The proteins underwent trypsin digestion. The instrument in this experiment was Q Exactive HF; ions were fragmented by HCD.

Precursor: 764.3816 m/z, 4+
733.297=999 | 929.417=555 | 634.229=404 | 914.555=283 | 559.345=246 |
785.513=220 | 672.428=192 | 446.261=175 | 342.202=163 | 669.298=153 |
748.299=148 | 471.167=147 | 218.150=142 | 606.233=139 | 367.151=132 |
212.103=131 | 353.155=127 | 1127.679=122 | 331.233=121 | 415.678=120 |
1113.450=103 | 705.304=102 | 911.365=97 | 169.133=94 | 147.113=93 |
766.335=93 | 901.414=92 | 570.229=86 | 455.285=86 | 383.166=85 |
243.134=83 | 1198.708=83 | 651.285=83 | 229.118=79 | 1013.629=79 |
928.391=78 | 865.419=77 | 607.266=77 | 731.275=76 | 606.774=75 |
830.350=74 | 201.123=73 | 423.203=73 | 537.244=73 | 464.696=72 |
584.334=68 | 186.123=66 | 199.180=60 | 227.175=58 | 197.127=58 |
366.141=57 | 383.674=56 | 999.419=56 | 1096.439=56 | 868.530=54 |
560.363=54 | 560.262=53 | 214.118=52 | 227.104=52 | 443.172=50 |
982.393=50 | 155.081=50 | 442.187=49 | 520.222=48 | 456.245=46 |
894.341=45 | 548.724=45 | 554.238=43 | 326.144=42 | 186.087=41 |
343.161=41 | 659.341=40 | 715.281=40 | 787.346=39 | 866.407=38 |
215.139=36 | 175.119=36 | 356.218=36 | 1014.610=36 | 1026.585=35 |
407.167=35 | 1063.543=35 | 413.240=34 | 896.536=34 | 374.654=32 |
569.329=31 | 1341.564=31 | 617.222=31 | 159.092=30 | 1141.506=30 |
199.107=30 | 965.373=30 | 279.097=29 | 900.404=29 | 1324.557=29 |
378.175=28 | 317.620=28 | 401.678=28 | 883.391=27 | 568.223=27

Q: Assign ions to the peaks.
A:
b6: 733.297
b8: 929.417
b5: 634.229
y8: 914.555
y5: 559.345
y7: 785.513
y6: 672.428
y4: 446.261
int VEL: 342.202
b6-64: 669.298
b4: 471.167
y2: 218.150
a5: 606.233
b6^2: 367.151
int PN: 212.103
y3: 331.233
b7^2: 415.678
a6: 705.304
int VP-28: 169.133
y1: 147.113
b5-64: 570.229
int VELI: 455.285
int GPNN: 383.166
int EL: 243.134
y11: 1198.708
int VE: 229.118
y9: 1013.629
b8-64: 865.419
b7: 830.350
y2-17: 201.123
int PGGPNN: 537.244
int NV-28: 186.123
int LI-28: 199.180
int LI: 227.175
int VP: 197.127
int NV: 214.118
a4: 443.172
b2-64: 155.081
int NVEL: 456.245
int PNN: 326.144
int AN: 186.087
int NVE: 343.161
b6-18: 715.281
int EL-28: 215.139
int ELI: 356.218
b4-64: 407.167
y20^2: 1063.543
int LDIA: 413.240
y8-18: 896.536
b5^2: 317.620

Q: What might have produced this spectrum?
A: M(ox)ADHYVPVPGGPNNNNYANVELILDIAK 99%

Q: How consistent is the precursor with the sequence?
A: Calculated m/z 764.3802 implies an error of +1.8 ppm.